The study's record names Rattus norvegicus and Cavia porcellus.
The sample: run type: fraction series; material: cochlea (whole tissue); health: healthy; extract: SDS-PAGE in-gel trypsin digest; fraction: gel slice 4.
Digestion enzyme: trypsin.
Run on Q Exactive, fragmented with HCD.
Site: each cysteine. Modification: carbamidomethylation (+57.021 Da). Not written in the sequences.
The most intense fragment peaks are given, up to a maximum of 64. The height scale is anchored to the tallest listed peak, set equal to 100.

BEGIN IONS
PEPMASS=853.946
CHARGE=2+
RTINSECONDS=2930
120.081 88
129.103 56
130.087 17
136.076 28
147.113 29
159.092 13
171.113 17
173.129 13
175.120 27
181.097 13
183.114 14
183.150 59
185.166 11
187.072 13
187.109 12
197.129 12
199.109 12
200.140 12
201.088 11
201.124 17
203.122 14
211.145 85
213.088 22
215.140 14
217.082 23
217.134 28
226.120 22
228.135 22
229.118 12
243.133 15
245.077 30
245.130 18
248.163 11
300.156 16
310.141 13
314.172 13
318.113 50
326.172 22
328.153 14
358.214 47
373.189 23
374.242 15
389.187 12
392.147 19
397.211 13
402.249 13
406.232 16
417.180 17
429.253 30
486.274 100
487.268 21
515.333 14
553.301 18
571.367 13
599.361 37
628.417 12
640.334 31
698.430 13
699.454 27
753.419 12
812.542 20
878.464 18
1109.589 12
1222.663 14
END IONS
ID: ADMVIEAVFEDLNIK (confidence 90%)
Modifications: none | Chemical formula: C76H123N17O25S | Theoretical neutral mass: 1705.8597 Da | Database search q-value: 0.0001 | Protein: Trifunctional enzyme subunit alpha, mitochondrial (HADHA, H0V6P1) | Protein positions: 441-455 | Taxon: Cavia porcellus | Neutral mass: 1705.877 Da | Stretches of unproven order: A1-D2, I5-V8, F9-L12, N13-I14
Peak assignments:
120.081,Imm-F
129.103,y1-H2O
130.087,y1-NH3
147.113,y1
187.072,b2
318.113,b3
374.242,y3
389.187,a4
417.180,b4
878.464,y7